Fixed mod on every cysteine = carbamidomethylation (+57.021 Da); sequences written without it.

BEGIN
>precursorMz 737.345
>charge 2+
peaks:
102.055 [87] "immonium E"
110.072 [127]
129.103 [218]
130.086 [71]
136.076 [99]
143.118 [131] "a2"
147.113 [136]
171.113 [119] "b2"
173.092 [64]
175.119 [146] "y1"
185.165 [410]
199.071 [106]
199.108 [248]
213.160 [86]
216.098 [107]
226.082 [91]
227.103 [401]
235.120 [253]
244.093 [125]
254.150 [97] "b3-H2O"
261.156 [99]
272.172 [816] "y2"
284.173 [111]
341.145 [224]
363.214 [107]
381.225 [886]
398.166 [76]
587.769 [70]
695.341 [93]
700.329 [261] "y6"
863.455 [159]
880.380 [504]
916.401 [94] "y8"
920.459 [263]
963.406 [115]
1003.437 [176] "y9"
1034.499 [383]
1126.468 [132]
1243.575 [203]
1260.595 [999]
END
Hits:
  AVTAQSSEPSEDPR | 90%
Modified residues: none; Elemental formula: C59H96N18O26; Calculated mass: 1472.6743 Da; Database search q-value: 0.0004; Protein match: Kinase (Itpkb, B2RXC2); Organism: Mus musculus; Measured neutral mass: 1472.675 Da

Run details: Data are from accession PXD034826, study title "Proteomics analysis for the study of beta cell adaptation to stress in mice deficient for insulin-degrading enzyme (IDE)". organism=Mus musculus. Digestion was done with trypsin. The mass spectrometer used for acquisition was timsTOF. The peak lists were processed by MaxQuant, which moves fragments of known charge to their 1+ m/z.